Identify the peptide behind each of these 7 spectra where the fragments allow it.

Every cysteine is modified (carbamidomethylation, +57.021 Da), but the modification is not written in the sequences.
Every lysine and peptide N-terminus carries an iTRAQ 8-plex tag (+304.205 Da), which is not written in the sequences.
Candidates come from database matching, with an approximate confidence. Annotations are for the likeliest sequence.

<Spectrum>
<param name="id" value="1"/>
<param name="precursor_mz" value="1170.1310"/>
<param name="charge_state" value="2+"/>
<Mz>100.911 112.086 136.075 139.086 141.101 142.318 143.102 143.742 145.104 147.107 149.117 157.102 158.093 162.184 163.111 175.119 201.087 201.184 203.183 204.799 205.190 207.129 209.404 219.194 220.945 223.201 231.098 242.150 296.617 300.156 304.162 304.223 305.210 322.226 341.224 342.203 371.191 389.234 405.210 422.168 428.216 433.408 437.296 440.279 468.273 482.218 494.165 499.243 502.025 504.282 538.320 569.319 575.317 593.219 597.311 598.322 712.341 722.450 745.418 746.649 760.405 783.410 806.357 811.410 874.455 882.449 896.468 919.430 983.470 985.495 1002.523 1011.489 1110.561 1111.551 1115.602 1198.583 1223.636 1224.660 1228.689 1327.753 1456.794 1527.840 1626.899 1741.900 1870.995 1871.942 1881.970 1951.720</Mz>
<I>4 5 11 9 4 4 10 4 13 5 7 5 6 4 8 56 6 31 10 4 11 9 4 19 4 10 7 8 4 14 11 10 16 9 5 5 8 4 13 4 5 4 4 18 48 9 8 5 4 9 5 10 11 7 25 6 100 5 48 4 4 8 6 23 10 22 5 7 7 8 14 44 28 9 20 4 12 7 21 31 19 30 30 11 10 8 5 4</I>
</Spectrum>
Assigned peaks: {"175.119": "y1 +R", "304.162": "y2 +Q[+0.9840]", "405.210": "y3 +T", "504.282": "y4 +V", "575.317": "y5 +A", "745.418": "y7 +GL", "874.455": "y8 +E", "1002.523": "y9 +Q", "1115.602": "y10 +I", "1228.689": "y11 +L", "1327.753": "y12 +V", "1456.794": "y13 +E", "1527.840": "y14 +A", "1626.899": "y15 +V", "1741.900": "y16 +D", "1870.995": "y17 +E", "468.273": "b1 +Y", "597.311": "b2 +E", "712.341": "b3 +D", "811.410": "b4 +V", "882.449": "b5 +A", "1011.489": "b6 +E", "1110.561": "b7 +V", "1223.636": "b8 +L", "158.093": "y1-NH3", "985.495": "y9-NH3", "440.279": "a1", "569.319": "a2", "201.087": "internal AE", "231.098": "internal TQ[+0.9840]", "242.150": "internal IQ", "300.156": "internal VAE", "342.203": "internal EVL", "371.191": "internal IQE", "428.216": "internal IQEG", "112.086": "imm. R-NH3", "136.075": "imm. Y", "305.210": "whole tag"}
Candidates, best first:
1) YEDVAEVLIQEGLAVTQ[+0.9840]R isolated at M+1	0.90
Modified residues: deamidation on Q17
Elemental formula: C96[13C]7H168N25[15N]O35
Bond coverage: 16 of 17

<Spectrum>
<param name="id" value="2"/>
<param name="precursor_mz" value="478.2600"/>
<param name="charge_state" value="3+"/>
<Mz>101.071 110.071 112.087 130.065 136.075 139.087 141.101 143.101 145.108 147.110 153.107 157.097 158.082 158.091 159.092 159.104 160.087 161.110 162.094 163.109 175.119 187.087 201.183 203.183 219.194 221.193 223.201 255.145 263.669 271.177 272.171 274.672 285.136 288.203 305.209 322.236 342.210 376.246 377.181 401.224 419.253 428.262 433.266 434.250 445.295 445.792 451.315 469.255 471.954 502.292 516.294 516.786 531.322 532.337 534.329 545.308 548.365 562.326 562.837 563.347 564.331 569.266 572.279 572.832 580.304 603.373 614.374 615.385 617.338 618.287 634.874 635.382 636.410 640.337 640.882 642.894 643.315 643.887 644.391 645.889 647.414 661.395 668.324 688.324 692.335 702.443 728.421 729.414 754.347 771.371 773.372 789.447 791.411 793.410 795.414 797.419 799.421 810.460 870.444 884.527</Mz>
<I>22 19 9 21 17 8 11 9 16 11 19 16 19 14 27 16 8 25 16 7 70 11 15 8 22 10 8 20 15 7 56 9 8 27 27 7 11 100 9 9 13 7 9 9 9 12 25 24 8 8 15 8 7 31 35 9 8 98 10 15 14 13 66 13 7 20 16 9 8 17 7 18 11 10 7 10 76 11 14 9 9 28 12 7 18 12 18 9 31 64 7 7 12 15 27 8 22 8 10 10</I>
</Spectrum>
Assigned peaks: {"175.119": "y1 +R", "272.171": "y2 +P", "572.279": "y5 +GNE", "643.315": "y6 +A", "771.371": "y7 +Q", "870.444": "y8 +V", "376.246": "b1 +A", "562.326": "b2 +W", "661.395": "b3 +V", "789.447": "b4 +Q", "158.091": "y1-NH3", "255.145": "y2-NH3", "754.347": "y7-NH3", "377.181": "y7-H2O^2", "534.329": "a2", "101.071": "imm. Q", "112.087": "imm. R-NH3", "159.092": "imm. W", "305.209": "whole tag"}
Candidates, best first:
1) AWVQAGNEPR isolated at M+1	0.99
Modified residues: only the fixed ones
Elemental formula: C56[13C]7H98N19[15N]O18
Bond coverage: 7 of 9

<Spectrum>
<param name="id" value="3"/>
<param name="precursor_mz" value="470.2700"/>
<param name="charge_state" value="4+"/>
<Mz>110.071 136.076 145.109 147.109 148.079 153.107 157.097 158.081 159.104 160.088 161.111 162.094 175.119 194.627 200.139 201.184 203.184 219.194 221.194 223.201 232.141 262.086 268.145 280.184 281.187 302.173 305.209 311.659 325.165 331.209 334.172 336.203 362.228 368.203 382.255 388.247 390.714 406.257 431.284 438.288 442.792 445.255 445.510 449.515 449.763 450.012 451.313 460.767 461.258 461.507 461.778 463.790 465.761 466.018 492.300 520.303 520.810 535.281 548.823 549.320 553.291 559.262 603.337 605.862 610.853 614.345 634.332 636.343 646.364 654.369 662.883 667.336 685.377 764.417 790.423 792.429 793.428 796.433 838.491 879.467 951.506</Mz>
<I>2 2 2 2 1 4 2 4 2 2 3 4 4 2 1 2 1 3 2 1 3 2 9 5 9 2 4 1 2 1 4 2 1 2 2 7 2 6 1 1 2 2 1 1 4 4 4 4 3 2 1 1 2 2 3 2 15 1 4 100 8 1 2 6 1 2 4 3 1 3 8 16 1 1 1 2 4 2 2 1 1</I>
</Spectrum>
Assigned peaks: {"175.119": "y1 +R", "232.141": "y2 +G", "331.209": "y3 +V", "382.255": "y4^2 +K", "463.790": "y5^2 +Y", "492.300": "y6^2 +G", "520.810": "y7^2 +G", "549.320": "y8^2 +G", "605.862": "y9^2 +L", "662.883": "y10^2 +N", "406.257": "b1 +T", "553.291": "b2 +M[+15.9949]", "667.336": "b3 +N", "654.369": "y10-NH3^2", "535.281": "b2-H2O", "603.337": "b3-CH4SO", "465.761": "precursor-NH3^4", "157.097": "internal VG", "262.086": "internal M[+15.9949]N", "136.076": "imm. Y", "305.209": "whole tag"}
Candidates, best first:
1) TM[+15.9949]NLGGGYKVGR isolated at M+1	0.99
Modified residues: oxidation on M2
Elemental formula: C67[13C]14H137N23[15N]2O23S
Bond coverage: 11 of 11

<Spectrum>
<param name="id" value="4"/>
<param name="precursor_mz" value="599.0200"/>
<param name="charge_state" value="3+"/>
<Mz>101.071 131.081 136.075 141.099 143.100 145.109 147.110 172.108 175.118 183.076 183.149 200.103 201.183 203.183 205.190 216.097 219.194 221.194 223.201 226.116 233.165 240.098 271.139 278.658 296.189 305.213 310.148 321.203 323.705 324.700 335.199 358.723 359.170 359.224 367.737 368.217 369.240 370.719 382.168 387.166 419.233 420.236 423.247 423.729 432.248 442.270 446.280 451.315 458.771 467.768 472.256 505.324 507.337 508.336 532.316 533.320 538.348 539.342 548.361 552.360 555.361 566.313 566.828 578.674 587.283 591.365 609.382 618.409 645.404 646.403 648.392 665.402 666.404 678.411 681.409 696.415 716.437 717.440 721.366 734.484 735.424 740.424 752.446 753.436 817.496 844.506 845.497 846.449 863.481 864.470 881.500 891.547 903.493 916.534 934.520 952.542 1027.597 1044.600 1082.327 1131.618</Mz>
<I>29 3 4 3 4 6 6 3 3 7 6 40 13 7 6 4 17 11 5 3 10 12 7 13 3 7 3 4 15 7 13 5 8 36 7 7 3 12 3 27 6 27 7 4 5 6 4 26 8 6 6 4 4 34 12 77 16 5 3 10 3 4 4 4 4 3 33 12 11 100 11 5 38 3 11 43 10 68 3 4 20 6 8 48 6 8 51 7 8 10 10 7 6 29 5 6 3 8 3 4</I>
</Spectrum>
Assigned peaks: {"451.315": "y1 +K", "552.360": "y2 +T", "681.409": "y3 +E", "891.547": "y5 +PI", "446.280": "y5^2", "442.270": "b1 +H", "278.658": "b2^2 +N", "335.199": "b3^2 +L", "740.424": "b4 +A", "370.719": "b4^2", "903.493": "b5 +Y", "136.075": "imm. Y", "305.213": "whole tag"}
Candidates, best first:
1) HNLAYPIETK isolated at M+1	0.80

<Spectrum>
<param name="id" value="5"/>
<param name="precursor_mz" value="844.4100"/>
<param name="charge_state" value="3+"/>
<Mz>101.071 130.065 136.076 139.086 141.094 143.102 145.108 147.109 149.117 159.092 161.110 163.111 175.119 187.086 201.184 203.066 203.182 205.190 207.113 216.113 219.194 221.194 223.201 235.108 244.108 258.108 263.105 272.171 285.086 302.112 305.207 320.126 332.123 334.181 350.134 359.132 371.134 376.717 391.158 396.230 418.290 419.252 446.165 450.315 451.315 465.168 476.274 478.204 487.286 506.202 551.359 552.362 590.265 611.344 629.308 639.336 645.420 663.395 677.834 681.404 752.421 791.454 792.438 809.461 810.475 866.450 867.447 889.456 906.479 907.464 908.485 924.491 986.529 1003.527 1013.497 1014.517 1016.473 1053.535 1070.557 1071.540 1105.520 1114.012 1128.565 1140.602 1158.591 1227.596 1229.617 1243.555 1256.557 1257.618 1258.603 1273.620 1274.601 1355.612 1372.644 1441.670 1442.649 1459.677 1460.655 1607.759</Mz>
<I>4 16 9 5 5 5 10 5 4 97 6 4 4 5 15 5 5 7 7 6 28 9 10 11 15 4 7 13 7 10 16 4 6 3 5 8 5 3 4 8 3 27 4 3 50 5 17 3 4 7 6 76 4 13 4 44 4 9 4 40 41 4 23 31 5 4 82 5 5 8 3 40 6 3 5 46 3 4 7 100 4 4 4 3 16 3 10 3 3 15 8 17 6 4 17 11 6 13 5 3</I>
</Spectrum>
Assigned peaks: {"451.315": "y1 +K", "552.362": "y2 +T", "681.404": "y3 +E", "809.461": "y4 +Q", "924.491": "y5 +D", "1158.591": "y7 +SF", "1273.620": "y8 +D", "419.252": "b1 +N", "476.274": "b2 +G", "639.336": "b3 +Y", "752.421": "b4 +I", "867.447": "b5 +D", "1014.517": "b6 +F", "1071.540": "b7 +G", "1257.618": "b8 +W", "1372.644": "b9 +D", "1459.677": "b10 +S", "663.395": "y3-H2O", "791.454": "y4-H2O", "792.438": "y4-NH3", "396.230": "y4-H2O^2", "906.479": "y5-H2O", "907.464": "y5-NH3", "1053.535": "b7-H2O", "1355.612": "b9-NH3", "1441.670": "b10-H2O", "1442.649": "b10-NH3", "611.344": "a3", "1229.617": "a8", "203.066": "internal DS", "207.113": "internal SF-CO", "216.113": "internal GW-CO", "235.108": "internal SF", "244.108": "internal GW", "258.108": "internal QE", "302.112": "internal WD", "332.123": "internal DSF-H2O", "350.134": "internal DSF", "359.132": "internal GWD", "391.158": "internal FDQ", "446.165": "internal GWDS", "506.202": "internal DFGW", "101.071": "imm. Q", "136.076": "imm. Y", "159.092": "imm. W"}
Candidates, best first:
1) NGYIDFGWDSFDQETK isolated at M+1	0.99
Modified residues: only the fixed ones
Elemental formula: C101[13C]14H164N26[15N]2O36
Bond coverage: 15 of 15

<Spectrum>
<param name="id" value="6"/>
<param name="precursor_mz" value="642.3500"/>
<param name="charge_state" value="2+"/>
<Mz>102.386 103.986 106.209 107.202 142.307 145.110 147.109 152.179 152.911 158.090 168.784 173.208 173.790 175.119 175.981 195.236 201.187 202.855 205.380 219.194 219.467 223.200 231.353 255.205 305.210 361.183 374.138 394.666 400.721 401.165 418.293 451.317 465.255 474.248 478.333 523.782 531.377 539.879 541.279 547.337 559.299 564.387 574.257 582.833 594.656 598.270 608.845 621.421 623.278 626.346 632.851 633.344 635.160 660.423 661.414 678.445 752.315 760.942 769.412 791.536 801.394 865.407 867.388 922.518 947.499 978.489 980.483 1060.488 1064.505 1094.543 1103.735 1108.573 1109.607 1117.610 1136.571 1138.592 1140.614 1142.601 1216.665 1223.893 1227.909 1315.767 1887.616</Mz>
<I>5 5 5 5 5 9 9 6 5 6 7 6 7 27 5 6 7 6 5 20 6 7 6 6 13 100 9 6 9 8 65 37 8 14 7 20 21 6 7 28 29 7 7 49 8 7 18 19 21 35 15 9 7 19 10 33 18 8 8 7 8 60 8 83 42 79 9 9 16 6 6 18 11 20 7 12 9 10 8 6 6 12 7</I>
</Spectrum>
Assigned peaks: {"175.119": "y1 +R", "361.183": "y3 +GE", "623.278": "y5 +FD", "752.315": "y6 +E", "865.407": "y7 +L", "418.293": "b1 +L", "531.377": "b2 +L", "660.423": "b3 +E", "922.518": "b5 +FD", "1108.573": "b7 +GE", "158.090": "y1-NH3", "632.851": "precursor-H2O^2", "633.344": "precursor-NH3^2", "305.210": "whole tag"}
Candidates, best first:
1) LLEFDGER isolated at M+1	0.95
Modified residues: only the fixed ones
Elemental formula: C50[13C]7H91N14[15N]O18
Bond coverage: 5 of 7

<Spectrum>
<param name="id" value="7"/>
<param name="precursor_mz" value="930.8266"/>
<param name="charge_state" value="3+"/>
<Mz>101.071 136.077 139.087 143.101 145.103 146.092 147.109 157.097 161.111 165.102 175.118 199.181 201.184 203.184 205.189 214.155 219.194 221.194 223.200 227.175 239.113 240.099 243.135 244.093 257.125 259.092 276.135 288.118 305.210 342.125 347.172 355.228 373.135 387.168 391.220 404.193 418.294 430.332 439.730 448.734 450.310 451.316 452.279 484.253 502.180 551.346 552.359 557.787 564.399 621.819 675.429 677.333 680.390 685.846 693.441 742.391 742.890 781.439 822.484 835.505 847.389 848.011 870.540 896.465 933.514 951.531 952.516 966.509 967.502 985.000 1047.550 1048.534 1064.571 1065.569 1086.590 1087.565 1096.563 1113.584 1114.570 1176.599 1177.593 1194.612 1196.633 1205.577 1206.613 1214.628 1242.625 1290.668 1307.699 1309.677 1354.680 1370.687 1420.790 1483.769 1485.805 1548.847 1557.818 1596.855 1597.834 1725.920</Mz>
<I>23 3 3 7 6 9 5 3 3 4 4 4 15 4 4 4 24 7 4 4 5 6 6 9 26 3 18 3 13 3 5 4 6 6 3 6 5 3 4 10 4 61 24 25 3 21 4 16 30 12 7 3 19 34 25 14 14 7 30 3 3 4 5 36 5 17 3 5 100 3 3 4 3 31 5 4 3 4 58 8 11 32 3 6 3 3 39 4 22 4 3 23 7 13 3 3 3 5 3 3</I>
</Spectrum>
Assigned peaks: {"451.316": "y1 +K", "564.399": "y2 +L", "693.441": "y3 +Q[+0.9840]", "822.484": "y4 +E", "951.531": "y5 +E", "1065.569": "y6 +N", "1194.612": "y7 +E", "1307.699": "y8 +L", "1420.790": "y9 +L", "1548.847": "y10 +Q", "452.279": "b1 +F", "551.346": "b2 +V", "680.390": "b3 +E", "781.439": "b4 +T", "896.465": "b5 +D", "967.502": "b6 +A", "1114.570": "b7 +F", "1242.625": "b8 +Q", "1370.687": "b9 +Q", "1483.769": "b10 +L", "1596.855": "b11 +L", "675.429": "y3-H2O", "933.514": "y5-H2O", "1047.550": "y6-H2O", "1048.534": "y6-NH3", "1176.599": "y7-H2O", "1177.593": "y7-NH3", "1290.668": "y8-NH3", "1096.563": "b7-H2O", "1214.628": "a8", "199.181": "internal LL-CO", "227.175": "internal LL", "243.135": "internal LE", "244.093": "internal EN", "257.125": "internal QQ", "259.092": "internal EE", "276.135": "internal FQ", "288.118": "internal TDA", "347.172": "internal AFQ", "373.135": "internal ENE", "404.193": "internal FQQ", "502.180": "internal ENEE", "101.071": "imm. Q", "305.210": "whole tag"}
Candidates, best first:
1) FVETDAFQQLLENEEQ[+0.9840]LK	0.99
Modified residues: deamidation on Q16
Elemental formula: C111[13C]14H196N28[15N]2O41
Precursor mass error: -0.2 ppm
Bond coverage: 17 of 17

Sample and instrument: The sample was obtained from Phaeodactylum tricornutum. Protease: trypsin. MS instrument: LTQ Orbitrap Velos.